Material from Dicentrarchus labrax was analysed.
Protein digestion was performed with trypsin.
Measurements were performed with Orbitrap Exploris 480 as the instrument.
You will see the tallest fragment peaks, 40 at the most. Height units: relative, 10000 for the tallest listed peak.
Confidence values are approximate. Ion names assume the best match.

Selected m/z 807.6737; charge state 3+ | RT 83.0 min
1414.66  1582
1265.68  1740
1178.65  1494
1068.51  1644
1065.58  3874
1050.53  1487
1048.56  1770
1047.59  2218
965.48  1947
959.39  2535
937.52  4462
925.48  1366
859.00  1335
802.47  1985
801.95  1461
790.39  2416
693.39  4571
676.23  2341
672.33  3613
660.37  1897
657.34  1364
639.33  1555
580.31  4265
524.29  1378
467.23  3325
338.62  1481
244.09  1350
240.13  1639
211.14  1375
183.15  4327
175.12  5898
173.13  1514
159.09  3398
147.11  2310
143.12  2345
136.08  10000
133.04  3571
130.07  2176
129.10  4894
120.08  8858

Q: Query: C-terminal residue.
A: Arginine, symbol R.

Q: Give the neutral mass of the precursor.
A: 2419.999 Da = 3 × (m/z − 1.00728).

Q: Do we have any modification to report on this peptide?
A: Yes, the peptide has carbamidomethylation on C2, carbamidomethylation on C7, carbamidomethylation on C8 and carbamidomethylation on C9.

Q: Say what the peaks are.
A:
133.04 → C(cam) immonium
136.08 → Y immonium
175.12 → y1
467.23 → y3
524.29 → y8-H2O²⁺
580.31 → y4
676.23 → b6
693.39 → y5
937.52 → y7
1048.56 → y8-NH3
1065.58 → y8
1178.65 → y9
1265.68 → y10

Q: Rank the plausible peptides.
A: QC[Carbamidomethyl]DSGQC[Carbamidomethyl]C[Carbamidomethyl]C[Carbamidomethyl]SLQMLIIYER
Est. probability: 99%
Next best: nothing close

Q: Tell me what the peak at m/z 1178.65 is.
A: Ion y9 is the peak at m/z 1178.65: the last 9 residues (LQMLIIYER), charge 1+.